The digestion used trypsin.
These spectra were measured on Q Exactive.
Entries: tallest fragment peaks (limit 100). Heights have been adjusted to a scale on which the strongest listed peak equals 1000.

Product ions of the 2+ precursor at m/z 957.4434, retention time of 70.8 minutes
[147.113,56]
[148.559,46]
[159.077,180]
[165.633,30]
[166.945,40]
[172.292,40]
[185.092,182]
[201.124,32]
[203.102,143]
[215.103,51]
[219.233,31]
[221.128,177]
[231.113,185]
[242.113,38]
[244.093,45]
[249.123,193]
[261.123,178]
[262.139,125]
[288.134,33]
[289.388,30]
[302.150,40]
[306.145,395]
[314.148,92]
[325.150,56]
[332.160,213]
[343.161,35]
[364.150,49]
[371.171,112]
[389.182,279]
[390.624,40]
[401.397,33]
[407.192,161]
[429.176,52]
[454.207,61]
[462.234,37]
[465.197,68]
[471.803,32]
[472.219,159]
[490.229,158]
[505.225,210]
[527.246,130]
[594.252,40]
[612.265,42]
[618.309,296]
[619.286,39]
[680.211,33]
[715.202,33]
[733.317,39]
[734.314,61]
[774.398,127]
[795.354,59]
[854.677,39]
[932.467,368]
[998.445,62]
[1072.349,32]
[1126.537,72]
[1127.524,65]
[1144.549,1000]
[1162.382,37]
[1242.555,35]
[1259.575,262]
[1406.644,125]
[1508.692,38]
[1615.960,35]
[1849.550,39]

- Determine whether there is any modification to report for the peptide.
  None to report.

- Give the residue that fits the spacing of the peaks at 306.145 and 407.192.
  A residue mass of 101.048, that of threonine (T), matches the observed gap of 101.047.

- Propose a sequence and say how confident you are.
  - SAFTTFDPDGTGVINEDK, probability 0.99

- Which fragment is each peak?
  147.113 y1 | 262.139 y2 | 505.225 y4 | 618.309 y5 | 774.398 y7 | 932.467 y9 | 1144.549 y11 | 1259.575 y12 | 1406.644 y13 | 159.077 b2 | 306.145 b3 | 407.192 b4 | 1126.537 y11-H2O | 1127.524 y11-NH3 | 1242.555 y12-NH3 | 288.134 b3-H2O | 389.182 b4-H2O | 490.229 b5-H2O | 185.092 int. TT-H2O | 203.102 int. TT | 221.128 int. FT-CO | 231.113 int. FT-H2O | 244.093 int. NE | 249.123 int. FT | 364.150 int. TFD | 465.197 int. TTFD | 527.246 int. PDGTGV

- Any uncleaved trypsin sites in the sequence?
  None.